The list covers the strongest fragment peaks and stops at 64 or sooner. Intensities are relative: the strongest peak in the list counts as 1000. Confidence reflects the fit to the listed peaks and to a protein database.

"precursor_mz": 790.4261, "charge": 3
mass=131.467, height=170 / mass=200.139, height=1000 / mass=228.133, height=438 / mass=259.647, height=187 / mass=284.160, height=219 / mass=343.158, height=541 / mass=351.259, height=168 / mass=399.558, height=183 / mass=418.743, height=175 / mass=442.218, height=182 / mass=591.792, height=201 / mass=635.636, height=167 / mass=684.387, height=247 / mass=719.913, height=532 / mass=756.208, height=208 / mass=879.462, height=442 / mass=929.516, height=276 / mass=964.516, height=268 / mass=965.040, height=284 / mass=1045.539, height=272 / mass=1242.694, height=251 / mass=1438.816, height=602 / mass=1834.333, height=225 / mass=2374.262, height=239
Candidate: NIDVAVTSMPVSTEIKPEPITK, 0.90
Mods: none; Monoisotopic mass: 2368.2560 Da; Precursor error: +0.2 ppm; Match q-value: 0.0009; Precursor neutral mass: 2368.256 Da
Interpreted peaks:
200.139 a2
228.133 b2
284.160 int(PVS)
343.158 b3
442.218 b4
684.387 y6
719.913 y13++
879.462 y16++
964.516 y18++
1242.694 y11
1438.816 y13

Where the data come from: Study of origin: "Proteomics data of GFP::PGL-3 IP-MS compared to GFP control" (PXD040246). The origin of the sample is Caenorhabditis elegans. Sample details: material: embryos; treatment: heat stress (26 °C); extract: GFP-Trap immunoprecipitation. The sample was digested using trypsin. Measured on Orbitrap Exploris 480 (HCD).